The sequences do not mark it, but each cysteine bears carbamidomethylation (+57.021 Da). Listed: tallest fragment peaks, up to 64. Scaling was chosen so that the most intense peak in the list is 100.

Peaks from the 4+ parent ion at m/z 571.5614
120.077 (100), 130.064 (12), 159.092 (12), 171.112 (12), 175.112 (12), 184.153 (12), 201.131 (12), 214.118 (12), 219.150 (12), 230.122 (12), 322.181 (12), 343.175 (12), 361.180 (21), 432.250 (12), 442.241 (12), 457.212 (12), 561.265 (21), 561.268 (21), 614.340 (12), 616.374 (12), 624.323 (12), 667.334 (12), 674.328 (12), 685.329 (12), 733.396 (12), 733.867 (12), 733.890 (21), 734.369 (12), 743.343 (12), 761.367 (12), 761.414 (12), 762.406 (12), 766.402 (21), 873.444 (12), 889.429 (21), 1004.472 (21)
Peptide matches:
1. IAAAADATVLIVGIDQSIEAEGR (probable)
Modifications: none | Molecular formula: C98H167N27O35 | Calculated monoisotopic mass: 2282.2118 Da | Precursor mass error: +2.1 ppm | Matched intensity: 34% | Bond coverage: 8 of 22 | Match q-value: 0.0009
Ion assignments:
m/z 175.11: y1
m/z 361.18: y3
m/z 561.27: y5
m/z 674.33: y6
m/z 761.37: y7
m/z 889.43: y8
m/z 1004.47: y9
m/z 685.33: b8
m/z 343.18: y3-H2O
m/z 743.34: y7-H2O
m/z 667.33: b8-H2O
m/z 766.40: b9-H2O
m/z 214.12: internal-AAA

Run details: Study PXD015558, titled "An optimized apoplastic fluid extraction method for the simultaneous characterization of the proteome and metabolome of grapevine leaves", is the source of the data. Sampled organism(s): Vitis vinifera. Sample details: material: leaf apoplastic fluid; extract: apoplastic proteins, methanol/ammonium acetate precipitated, in-gel trypsin digest. The enzyme used for digestion was trypsin. Spectra from TripleTOF 6600.